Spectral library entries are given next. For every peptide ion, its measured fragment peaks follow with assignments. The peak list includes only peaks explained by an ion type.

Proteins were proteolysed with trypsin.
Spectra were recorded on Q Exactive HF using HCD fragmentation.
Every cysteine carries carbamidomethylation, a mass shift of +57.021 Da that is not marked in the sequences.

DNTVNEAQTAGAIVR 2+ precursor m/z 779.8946
175.1189   255 <y1>
186.1236   534 <internal VN-CO>
214.1188   322 <internal VN>
230.0778   339 <b2>
244.0924   67 <internal NE>
313.1146   599 <b3-H2O>
331.1260   465 <b3>
387.2745   85 <y3>
412.1824   378 <b4-H2O>
515.3281   382 <y5>
586.3646   245 <y6>
687.4165   293 <y7>
815.4713   362 <y8>
886.5084   514 <y9>
1015.5550   280 <y10>
1129.5978   999 <y11>
1228.6656   109 <y12>
P(correct): 0.99

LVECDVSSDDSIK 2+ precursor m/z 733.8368
129.1025   59 <y1-H2O>
130.0866   26 <y1-NH3>
147.1131   76 <y1>
185.1648   999 <a2>
187.1078   41 <internal VS>
201.1227   26 <internal SI>
213.1597   591 <b2>
229.1185   86 <internal VE>
260.1964   16 <y2>
262.0863   15 <internal EC-CO>
272.0703   79 <internal EC-H2O>
276.0645   26 <internal CD>
290.0815   82 <internal EC>
342.2025   173 <b3>
347.2296   85 <y3>
375.1344   48 <internal CDV>
387.0968   324 <internal ECD-H2O>
389.1506   19 <internal VEC>
405.1079   81 <internal ECD>
462.2542   90 <y4>
502.2312   14 <b4>
504.1762   65 <internal VECD>
563.2393   52 <y10 2+>
577.2859   84 <y5>
599.2481   19 <b5-H2O>
617.2554   93 <b5>
627.7606   23 <y11 2+>
664.3132   195 <y6>
677.2956   47 <y12 2+>
716.3314   22 <b6>
751.3475   784 <y7>
850.4141   238 <y8>
965.4400   288 <y9>
1108.4564   21 <y10-NH3>
1125.4724   414 <y10>
1236.5092   116 <y11-H2O>
1254.5146   658 <y11>
1353.5896   48 <y12>
P(correct): 0.99

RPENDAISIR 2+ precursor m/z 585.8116
112.0873   49 <R-NH3 immonium>
157.1083   123 <y1-H2O>
158.0925   46 <y1-NH3>
175.1190   548 <y1>
254.1619   56 <b2>
271.1752   57 <y2-NH3>
358.2078   54 <y3-NH3>
433.2139   32 <b8-H2O 2+>
559.3575   374 <y5>
576.8107   377 <precursor-H2O 2+>
577.3036   999 <precursor-NH3 2+>
612.2723   355 <b5>
683.3069   32 <b6>
788.4247   43 <y7>
796.3911   102 <b7>
883.4297   53 <b8>
917.4640   31 <y8>
996.5120   50 <b9>
1014.5201   192 <y9>
P(correct): 0.90

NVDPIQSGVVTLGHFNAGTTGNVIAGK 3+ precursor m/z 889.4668
129.1023   25 <y1-H2O>
183.1488   166 <internal PI-CO>
186.1238   999 <a2>
197.0925   143 <b2-NH3>
204.1343   75 <y2>
211.1440   115 <internal PI>
213.0867   33 <internal DP>
214.1185   551 <b2>
275.1712   191 <y3>
311.1351   27 <b3-H2O>
312.1187   105 <b3-NH3>
326.1700   104 <internal DPI>
329.1438   227 <b3>
339.2040   142 <internal PIQ>
343.1987   27 <internal SGVV>
372.1873   23 <internal QSGV>
388.2546   119 <y4>
426.1964   44 <b4>
454.2269   41 <internal DPIQ>
487.3205   24 <y5>
582.3220   26 <internal PIQSGV>
658.3815   24 <y7>
759.4243   25 <y8>
780.0900   80 <y24 3+>
829.4293   34 <y17 2+>
878.9644   80 <y18 2+>
917.5023   81 <y10>
928.4976   31 <y19 2+>
957.0164   128 <y20 2+>
1000.5250   211 <y21 2+>
1056.0465   133 <y22-NH3 2+>
1064.5559   177 <y22 2+>
1102.5848   27 <y12>
1121.1221   26 <y23 2+>
1169.6385   342 <y24 2+>
1227.1562   248 <y25 2+>
1249.6576   40 <y13>
1443.7252   78 <y15>
1657.8470   40 <y17>
P(correct): 0.99